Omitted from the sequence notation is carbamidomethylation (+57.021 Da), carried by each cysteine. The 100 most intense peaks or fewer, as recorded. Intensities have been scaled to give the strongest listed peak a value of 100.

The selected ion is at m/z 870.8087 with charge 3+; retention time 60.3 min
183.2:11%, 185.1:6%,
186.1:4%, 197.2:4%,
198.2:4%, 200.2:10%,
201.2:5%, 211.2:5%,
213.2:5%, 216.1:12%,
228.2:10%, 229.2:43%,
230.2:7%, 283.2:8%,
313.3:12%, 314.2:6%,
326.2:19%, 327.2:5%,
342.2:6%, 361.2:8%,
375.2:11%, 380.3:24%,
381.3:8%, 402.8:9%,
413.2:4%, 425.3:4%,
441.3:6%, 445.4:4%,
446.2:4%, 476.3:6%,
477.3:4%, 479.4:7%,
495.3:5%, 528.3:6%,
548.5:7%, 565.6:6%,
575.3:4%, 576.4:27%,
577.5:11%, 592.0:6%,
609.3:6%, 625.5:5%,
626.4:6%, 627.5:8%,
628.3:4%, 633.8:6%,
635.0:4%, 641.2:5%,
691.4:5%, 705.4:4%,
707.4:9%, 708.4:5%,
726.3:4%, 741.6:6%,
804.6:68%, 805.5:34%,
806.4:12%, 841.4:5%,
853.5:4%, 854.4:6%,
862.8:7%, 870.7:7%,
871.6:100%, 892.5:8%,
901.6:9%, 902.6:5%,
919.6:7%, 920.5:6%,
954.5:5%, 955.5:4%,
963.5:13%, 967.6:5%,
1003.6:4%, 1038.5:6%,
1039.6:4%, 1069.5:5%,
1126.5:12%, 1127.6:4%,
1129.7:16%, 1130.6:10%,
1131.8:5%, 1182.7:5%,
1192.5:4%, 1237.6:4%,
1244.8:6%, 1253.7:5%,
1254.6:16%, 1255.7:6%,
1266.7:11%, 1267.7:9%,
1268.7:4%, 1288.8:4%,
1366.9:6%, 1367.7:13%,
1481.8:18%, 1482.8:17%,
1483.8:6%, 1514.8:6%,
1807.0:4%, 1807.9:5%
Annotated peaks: y2 = 229.2; y4 = 425.3; y7 = 707.4; y8 = 804.6; y8²⁺ = 402.8; y9 = 919.6; y11 = 1129.7; y11²⁺ = 565.6; y12 = 1244.8; b2 = 216.1; b3 = 313.3; b5 = 528.3; b6 = 625.5; b8 = 841.4; b10 = 1069.5; b11 = 1182.7; b11²⁺ = 592.0; b12 = 1253.7; b12²⁺ = 627.5; b13 = 1366.9; b14 = 1481.8; b14²⁺ = 741.6; b17 = 1807.0; y2-H2O = 211.2; y9-H2O = 901.6; b2-H2O = 198.2; y7 13C = 708.4; y8 13C = 805.5; y9-H2O 13C = 902.6; y11 13C = 1130.6; b14 13C = 1482.8; b17 13C = 1807.9
Proposed sequence: SKPSKPSEPMLALDPIDPPGKPVPL
How sure: 0.99
Modifications: none
Elemental formula: C119H196N28O35S
Mass error: -3.7 ppm
Cleavages seen: 15 of 24
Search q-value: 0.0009
Protein match: Titin (TTN, Q8WZ42)
Residues: 22269-22293
Organism: Homo sapiens
Precursor neutral mass: 2609.404 Da
Peptide ends: one end was not made by the enzyme
Stretches of unproven order: S1-K2, S4-K5, S7-E8, P9-M10, P15-I16, P19-K21, P22-V23, P24-L25

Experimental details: Source organism: Homo sapiens. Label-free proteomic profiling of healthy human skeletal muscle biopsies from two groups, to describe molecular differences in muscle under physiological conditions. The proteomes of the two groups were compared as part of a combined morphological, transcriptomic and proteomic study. Cryosections lysed in SDS buffer with sonication, reduced (TCEP), alkylated (IAA), S-Trap trypsin digestion; nano-LC C18 120 min gradient, DIA acquisition on Orbitrap with iRT standards; MaxQuant library-based LFQ. Conditions of this sample: material: skeletal muscle biopsy; clinical group: healthy (no neuromuscular disorder); extract: whole tissue protein lysate, tryptic digest. The digesting enzyme was trypsin. Acquired on Orbitrap Fusion Lumos with HCD. MS2 resolution: low (0.5 m/z tolerance).